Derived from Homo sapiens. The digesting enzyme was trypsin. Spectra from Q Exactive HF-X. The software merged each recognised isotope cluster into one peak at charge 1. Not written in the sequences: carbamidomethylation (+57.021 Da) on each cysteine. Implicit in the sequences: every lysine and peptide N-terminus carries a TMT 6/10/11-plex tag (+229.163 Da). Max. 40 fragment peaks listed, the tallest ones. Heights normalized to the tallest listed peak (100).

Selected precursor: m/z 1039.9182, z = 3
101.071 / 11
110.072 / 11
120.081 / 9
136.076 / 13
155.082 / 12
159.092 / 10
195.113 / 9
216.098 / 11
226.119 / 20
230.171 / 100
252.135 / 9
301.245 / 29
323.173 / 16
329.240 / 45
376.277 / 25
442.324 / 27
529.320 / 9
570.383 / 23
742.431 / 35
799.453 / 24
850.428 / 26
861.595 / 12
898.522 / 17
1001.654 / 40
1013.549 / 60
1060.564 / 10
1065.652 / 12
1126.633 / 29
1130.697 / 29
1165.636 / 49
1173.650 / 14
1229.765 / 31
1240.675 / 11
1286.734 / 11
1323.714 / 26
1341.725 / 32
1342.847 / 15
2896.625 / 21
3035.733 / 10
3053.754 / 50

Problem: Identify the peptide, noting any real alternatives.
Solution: VIQGDGVDINTLQEIVEGM[Oxidation]KQK
Match confidence: confident, 99%

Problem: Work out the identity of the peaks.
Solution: 230.171 is intact tag, 1013.549 is b8, 329.240 is b1, 1001.654 is y5-CH4SO, 742.431 is b5, 1341.725 is b11, 1229.765 is y7-CH4SO, 301.245 is a1, 1130.697 is y6-CH4SO, 1126.633 is b9, 442.324 is b2, 1323.714 is b11-H2O, 376.277 is y1, 799.453 is b6, 570.383 is b3, 898.522 is b7, 1342.847 is y8-CH4SO, 861.595 is y3, 1065.652 is y5, 101.071 is imm Q, 1240.675 is b10, 216.098 is internal NT

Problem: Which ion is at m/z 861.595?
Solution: m/z 861.595 = y3; the last 3 residues (KQK), charge 1+.

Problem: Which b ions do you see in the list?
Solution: b1, b2, b3, b5, b6, b7, b8, b9, b10 and b11.